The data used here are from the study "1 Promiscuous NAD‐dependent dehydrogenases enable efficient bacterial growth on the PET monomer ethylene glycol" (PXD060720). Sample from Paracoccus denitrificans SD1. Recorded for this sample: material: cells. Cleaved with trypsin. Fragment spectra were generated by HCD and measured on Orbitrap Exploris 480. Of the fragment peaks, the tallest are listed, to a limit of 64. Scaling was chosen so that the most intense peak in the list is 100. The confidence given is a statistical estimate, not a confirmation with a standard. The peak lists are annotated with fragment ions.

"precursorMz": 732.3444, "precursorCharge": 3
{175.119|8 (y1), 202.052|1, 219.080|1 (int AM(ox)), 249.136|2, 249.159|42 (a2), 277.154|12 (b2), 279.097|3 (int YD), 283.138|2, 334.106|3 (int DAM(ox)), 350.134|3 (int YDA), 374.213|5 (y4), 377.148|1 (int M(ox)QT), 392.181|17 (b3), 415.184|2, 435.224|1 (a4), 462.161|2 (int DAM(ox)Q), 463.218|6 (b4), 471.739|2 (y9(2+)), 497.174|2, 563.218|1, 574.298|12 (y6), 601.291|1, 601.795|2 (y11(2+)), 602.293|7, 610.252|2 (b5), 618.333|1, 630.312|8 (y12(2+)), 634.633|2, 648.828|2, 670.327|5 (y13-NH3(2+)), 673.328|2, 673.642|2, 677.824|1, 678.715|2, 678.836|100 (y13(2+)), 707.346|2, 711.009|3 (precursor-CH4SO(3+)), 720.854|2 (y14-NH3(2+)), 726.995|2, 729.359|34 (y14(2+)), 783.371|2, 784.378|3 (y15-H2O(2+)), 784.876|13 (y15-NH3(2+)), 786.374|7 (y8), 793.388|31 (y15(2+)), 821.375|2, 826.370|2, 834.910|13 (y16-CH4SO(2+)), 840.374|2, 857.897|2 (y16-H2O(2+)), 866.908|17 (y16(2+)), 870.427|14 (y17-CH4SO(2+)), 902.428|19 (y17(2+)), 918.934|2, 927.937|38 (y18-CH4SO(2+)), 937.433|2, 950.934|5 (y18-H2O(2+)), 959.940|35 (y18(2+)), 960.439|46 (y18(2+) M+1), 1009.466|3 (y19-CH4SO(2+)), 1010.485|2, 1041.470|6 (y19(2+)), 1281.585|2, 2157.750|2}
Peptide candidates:
1. LYDAM(ox)QTPGPYRPDAEGAAR, probability 99%
PTMs: oxidation on M5
Elemental formula: C94H143N27O32S
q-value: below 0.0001
Protein's organism: Paracoccus denitrificans
Precursor neutral mass: 2194.011 Da